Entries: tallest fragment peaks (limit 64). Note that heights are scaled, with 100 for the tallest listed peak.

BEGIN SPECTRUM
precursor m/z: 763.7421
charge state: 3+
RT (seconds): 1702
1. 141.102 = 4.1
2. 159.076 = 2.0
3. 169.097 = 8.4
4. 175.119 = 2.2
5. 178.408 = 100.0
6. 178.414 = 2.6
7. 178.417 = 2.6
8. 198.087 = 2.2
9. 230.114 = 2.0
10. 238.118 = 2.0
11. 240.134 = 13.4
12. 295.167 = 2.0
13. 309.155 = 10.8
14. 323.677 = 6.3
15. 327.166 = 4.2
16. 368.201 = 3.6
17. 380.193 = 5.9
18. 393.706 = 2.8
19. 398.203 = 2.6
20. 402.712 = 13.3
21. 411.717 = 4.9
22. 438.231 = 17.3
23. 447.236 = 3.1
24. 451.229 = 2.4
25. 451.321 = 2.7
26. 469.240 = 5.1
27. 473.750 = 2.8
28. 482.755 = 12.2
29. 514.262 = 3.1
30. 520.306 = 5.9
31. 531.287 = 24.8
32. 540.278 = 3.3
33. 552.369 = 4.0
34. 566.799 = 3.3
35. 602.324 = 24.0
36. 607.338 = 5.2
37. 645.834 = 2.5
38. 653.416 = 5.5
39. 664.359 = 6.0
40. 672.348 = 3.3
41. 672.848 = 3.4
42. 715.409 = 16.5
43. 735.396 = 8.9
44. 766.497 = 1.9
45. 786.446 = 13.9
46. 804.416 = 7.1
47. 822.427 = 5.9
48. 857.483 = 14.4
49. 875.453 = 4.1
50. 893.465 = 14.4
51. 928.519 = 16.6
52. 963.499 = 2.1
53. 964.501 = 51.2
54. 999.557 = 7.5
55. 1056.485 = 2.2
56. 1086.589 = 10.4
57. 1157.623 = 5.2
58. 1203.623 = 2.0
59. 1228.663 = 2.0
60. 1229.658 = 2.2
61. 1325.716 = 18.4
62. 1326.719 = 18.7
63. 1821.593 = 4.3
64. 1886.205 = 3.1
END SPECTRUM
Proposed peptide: [TMTpro]-SGASGASAAPAASAAAALAPSATR (confident, 99%)
Modified residues: a TMTpro tag on the N-terminus
Monoisotopic mass: 2288.2045 Da
Mass error: -0.0 ppm
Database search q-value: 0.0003
Measured neutral mass: 2288.204 Da
Residues the ladder does not order: S1-A3, P20-T23
Annotation:
175.119  y1
531.287  y5
602.324  y6
715.409  y7
786.446  y8
857.483  y9
928.519  y10
999.557  y11
1086.589  y12
1157.623  y13
1228.663  y14
1325.716  y15
520.306  b3
607.338  b4
664.359  b5
735.396  b6
822.427  b7
893.465  b8
964.501  b9
1203.623  b12
514.262  y5-NH3
804.416  b7-H2O
875.453  b8-H2O
141.102  AP-CO internal
159.076  AS internal
169.097  AP internal
230.114  ASA internal
240.134  AAP internal
327.166  SAAP internal
398.203  PAASA internal
469.240  PAASAA internal
1229.658  y14 13C
1326.719  y15 13C

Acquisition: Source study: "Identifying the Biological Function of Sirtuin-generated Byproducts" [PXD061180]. Sample: Homo sapiens. Experimental condition: strain: HCT116; material: cell lysate; extract: soluble fraction after 48-58 °C heat gradient; multiplexed treatments: water control, O-acetyl-ADP-ribose, ADP-ribose, nicotinamide, NAD, AMP (1 mM each). Proteins were subjected to digestion with trypsin. Peptides were fragmented with HCD and the spectra were recorded on Orbitrap Fusion Lumos.